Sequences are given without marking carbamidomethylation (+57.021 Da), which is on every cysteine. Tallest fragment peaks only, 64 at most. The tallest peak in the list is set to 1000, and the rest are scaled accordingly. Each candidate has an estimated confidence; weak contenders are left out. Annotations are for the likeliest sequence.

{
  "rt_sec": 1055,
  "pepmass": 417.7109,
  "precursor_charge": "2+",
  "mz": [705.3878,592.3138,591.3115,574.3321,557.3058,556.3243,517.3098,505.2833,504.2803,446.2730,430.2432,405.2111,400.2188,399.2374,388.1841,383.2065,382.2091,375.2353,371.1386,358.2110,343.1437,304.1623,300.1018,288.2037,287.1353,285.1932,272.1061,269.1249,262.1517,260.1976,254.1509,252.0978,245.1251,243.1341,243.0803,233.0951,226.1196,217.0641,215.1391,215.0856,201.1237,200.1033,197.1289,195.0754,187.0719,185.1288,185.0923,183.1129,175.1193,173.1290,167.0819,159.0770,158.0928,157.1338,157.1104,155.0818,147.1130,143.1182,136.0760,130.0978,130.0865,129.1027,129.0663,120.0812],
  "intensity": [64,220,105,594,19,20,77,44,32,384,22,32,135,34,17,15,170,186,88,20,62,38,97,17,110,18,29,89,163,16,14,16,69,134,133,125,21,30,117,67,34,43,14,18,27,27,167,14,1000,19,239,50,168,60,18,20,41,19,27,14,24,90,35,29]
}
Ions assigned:
175.1193: y1
262.1517: y2
375.2353: y3
446.2730: y4
517.3098: y5
574.3321: y6
157.1104: y1-H2O
158.0928: y1-NH3
245.1251: y2-NH3
358.2110: y3-NH3
556.3243: y6-H2O
557.3058: y6-NH3
243.0803: b2-H2O
300.1018: b3-H2O
371.1386: b4-H2O
233.0951: a2
129.0663: int. GA
157.1338: int. AI-CO
173.1290: int. IS-CO
183.1129: int. IS-H2O
185.1288: int. AI
200.1033: int. GAA
201.1237: int. IS
Suggested sequence: EMGAAISR
Match probability: 99%
Mods: none
Molecular formula: C33H59N11O12S
Calculated monoisotopic mass: 833.4065 Da
Intensity explained: 58%
Cleavages seen: 6 of 7
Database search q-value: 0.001
Measured neutral mass: 833.407 Da

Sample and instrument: Organism of origin: Moorella thermoacetica ATCC 39073. Recorded for this sample: strain: ATCC 39073. Enzyme: trypsin. Mass spectrometer Orbitrap Fusion Lumos, fragmentation HCD.